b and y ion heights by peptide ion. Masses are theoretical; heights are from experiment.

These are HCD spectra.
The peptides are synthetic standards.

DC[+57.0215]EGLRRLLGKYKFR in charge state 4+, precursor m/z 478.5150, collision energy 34
175.119  44 "y1", 205.120  3 "y4³⁺", 225.645  15 "y3²⁺", 276.065  16 "b2", 307.176  56 "y4²⁺"
322.187  100 "y2", 371.224  4 "y5²⁺", 394.249  4 "y9³⁺", 399.735  7 "y6²⁺", 405.107  1 "b3"
433.571  5 "b11³⁺", 444.211  8 "b7²⁺", 456.277  11 "y7²⁺", 483.977  1 "y11³⁺", 487.926  19 "b12³⁺"
500.753  1 "b8²⁺", 502.984  37 "y12³⁺", 512.819  15 "y8²⁺", 530.624  32 "b13³⁺", 545.998  58 "y13³⁺"
579.647  5 "b14³⁺", 585.806  7 "b10²⁺", 599.342  30 "y14³⁺", 613.346  25 "y4", 649.854  70 "b11²⁺"
731.385  5 "b12²⁺", 798.462  3 "y6"

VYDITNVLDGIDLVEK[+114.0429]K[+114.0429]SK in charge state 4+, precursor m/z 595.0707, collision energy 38
147.113  13 "y1", 234.145  22 "y2", 263.139  21 "b2", 378.166  77 "b3", 424.235  4 "y5²⁺"
473.769  6 "y6²⁺", 476.283  53 "y3", 487.263  3 "y11³⁺", 491.250  13 "b4", 530.311  27 "y7²⁺"
587.825  17 "y8²⁺", 592.298  11 "b5", 672.878  10 "y10²⁺", 706.341  30 "b6", 718.421  48 "y4"
730.391  24 "y11²⁺", 786.933  8 "y12²⁺", 805.409  22 "b7", 847.463  100 "y5", 946.532  87 "y6"
1059.616  32 "y7", 1174.643  57 "y8", 1344.748  6 "y10", 1459.775  6 "y11"

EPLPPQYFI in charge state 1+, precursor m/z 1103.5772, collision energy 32
227.103  3 "b2", 279.170  2 "y2", 340.187  2 "b3", 437.239  6 "b4", 662.351  2 "b6"
667.345  9 "y5", 764.398  100 "y6", 825.414  2 "b7", 972.483  1 "b8"

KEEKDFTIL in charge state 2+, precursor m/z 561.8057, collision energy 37
132.102  61 "y1", 245.186  52 "y2", 258.145  26 "b2", 315.658  5 "b5²⁺", 387.187  34 "b3"
389.193  8 "b6²⁺", 439.716  12 "b7²⁺", 496.258  4 "b8²⁺", 515.282  42 "b4", 630.309  31 "b5"
736.424  4 "y6", 777.378  30 "b6", 878.425  100 "b7", 991.509  17 "b8"

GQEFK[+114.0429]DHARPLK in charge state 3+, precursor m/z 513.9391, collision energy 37
147.113  38 "y1", 186.087  91 "b2", 260.197  10 "y2", 292.698  2 "y5²⁺", 315.130  11 "b3"
357.250  53 "y3", 361.227  45 "y6²⁺", 418.741  24 "y7²⁺", 513.351  41 "y4", 539.809  45 "y8²⁺"
584.388  90 "y5", 613.344  54 "y9²⁺", 677.865  33 "y10²⁺", 721.447  100 "y6", 836.474  68 "y7"
1078.612  12 "y8"

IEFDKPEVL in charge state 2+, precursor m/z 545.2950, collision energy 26
132.102  13 "y1", 231.170  4 "y2", 243.134  67 "b2", 390.202  2 "b3", 424.232  2 "y7²⁺"
430.213  2 "b7²⁺", 457.266  12 "y4", 479.748  5 "b8²⁺", 505.229  2 "b4", 585.361  6 "y5"
700.388  12 "y6", 847.456  100 "y7", 859.420  10 "b7", 958.488  21 "b8", 976.499  28 "y8"